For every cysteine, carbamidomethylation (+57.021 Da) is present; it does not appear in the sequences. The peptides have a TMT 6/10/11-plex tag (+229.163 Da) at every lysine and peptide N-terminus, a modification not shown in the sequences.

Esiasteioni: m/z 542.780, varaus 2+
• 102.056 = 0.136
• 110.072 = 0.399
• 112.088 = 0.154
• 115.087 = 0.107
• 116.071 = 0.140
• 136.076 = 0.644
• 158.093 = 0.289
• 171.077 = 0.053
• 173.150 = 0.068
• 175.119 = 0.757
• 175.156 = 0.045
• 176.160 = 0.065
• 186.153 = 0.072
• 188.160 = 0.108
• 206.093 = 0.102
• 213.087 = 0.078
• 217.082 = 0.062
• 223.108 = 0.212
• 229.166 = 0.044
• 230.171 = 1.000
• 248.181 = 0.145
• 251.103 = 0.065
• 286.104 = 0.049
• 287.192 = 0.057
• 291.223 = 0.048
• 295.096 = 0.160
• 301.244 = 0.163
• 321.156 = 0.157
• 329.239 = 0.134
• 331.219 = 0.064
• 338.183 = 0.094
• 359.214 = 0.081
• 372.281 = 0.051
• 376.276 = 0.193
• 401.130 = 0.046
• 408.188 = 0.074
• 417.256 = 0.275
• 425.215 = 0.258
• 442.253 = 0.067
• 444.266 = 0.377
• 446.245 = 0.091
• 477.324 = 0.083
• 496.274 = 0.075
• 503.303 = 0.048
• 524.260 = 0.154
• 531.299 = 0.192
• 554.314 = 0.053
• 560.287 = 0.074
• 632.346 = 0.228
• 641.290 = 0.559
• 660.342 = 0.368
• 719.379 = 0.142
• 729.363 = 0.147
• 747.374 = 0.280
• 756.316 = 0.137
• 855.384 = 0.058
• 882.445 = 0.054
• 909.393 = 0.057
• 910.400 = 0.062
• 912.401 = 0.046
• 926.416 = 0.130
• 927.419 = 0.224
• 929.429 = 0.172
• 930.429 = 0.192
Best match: VDSESYR
Reliability: confident, 99%
Modifications: only the fixed ones | Molecular formula: C43[13C]4H74N11[15N]O17 | Calculated monoisotopic mass: 1083.5399 Da | Backbone bonds with an ion: 6 of 6 | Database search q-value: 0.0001 | From protein: Enolase-phosphatase E1 (Enoph1, Q8BGB7) | Organism: Mus musculus | Neutral mass: 1083.545 Da | Order taken from the database: none
Marked peaks:
imm(E)	102.056
imm(R-NH3)	112.088
imm(Y)	136.076
y1-NH3	158.093
y1	175.119
SE internal	217.082
SY-CO internal	223.108
whole tag	230.171
SY internal	251.103
a1	301.244
y2-NH3	321.156
b1	329.239
y2	338.183
y3-NH3	408.188
y3	425.215
b2	444.266
a3	503.303
b3	531.299
a4	632.346
y5	641.290
b4	660.342
a5	719.379
b5-H2O	729.363
b5	747.374
y6	756.316

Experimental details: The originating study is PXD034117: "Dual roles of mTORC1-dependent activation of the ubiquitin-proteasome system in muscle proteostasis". Sample: Mus musculus. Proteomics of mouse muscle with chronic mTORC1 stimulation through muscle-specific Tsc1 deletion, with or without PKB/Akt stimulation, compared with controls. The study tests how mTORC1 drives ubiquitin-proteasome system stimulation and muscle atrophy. Sample details: material: skeletal muscle. The proteins underwent trypsin digestion. Instrument | Q Exactive HF.